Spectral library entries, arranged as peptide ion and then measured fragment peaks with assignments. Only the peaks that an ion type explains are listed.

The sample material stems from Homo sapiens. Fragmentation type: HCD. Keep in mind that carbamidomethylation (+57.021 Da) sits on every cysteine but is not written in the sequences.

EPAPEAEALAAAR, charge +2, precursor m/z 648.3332
141.102 4 internal PA-CO
169.098 7 internal PA
175.119 8 y1
199.108 22 a2
209.091 8 b2-H2O
227.102 39 b2
246.156 8 y2
298.140 34 b3
317.193 12 y3
369.177 7 internal APEA
388.229 31 y4
427.183 8 internal PEAE
498.218 10 internal PEAEA
499.767 100 y10 2+
501.313 28 y5
506.223 10 b5-H2O
572.350 46 y6
577.259 8 b6-H2O
701.393 60 y7
772.431 72 y8
901.479 30 y9
998.524 78 y10
1069.565 8 y11
Match confidence: firm, 99%

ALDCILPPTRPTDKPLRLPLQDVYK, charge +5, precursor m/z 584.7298
129.102 21 y1-H2O
130.086 8 y1-NH3
136.076 17 imm Y
147.113 18 y1
157.134 41 a2
185.129 17 b2
227.176 4 internal IL
229.118 3 internal LD
246.127 10 internal CI-CO
248.070 4 internal DC-CO
274.122 8 internal CI
276.065 28 internal DC
310.176 17 y2
389.148 18 internal LDC
409.245 8 y3
524.269 3 y4
668.336 7 internal PTRPTD
671.399 9 y11 2+
713.076 24 y18 3+
735.444 28 y12 2+
745.426 100 y19 3+
783.121 22 y20 3+
820.814 6 y21 3+
970.059 14 y16 2+
1117.629 6 y19 2+
Match confidence: firm, 99%

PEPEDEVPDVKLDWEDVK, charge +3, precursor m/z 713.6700
129.103 4 y1-H2O
147.113 3 y1
199.108 23 a2
227.103 48 b2
246.183 12 y2
342.130 3 internal PED
361.206 2 y3
566.309 15 y9 2+
568.224 2 b5
570.243 9 internal PEDEV
638.311 44 y16 3+
672.346 9 y11 2+
707.671 4 precursor-H2O 3+
721.883 2 y12 2+
786.402 7 y13 2+
796.339 4 b7
843.910 3 y14 2+
904.437 7 y7
908.443 2 y15 2+
947.430 10 b16 2+
956.964 100 y16 2+
1008.419 6 b9
1032.531 3 y8
1343.686 8 y11
Match confidence: good, 90%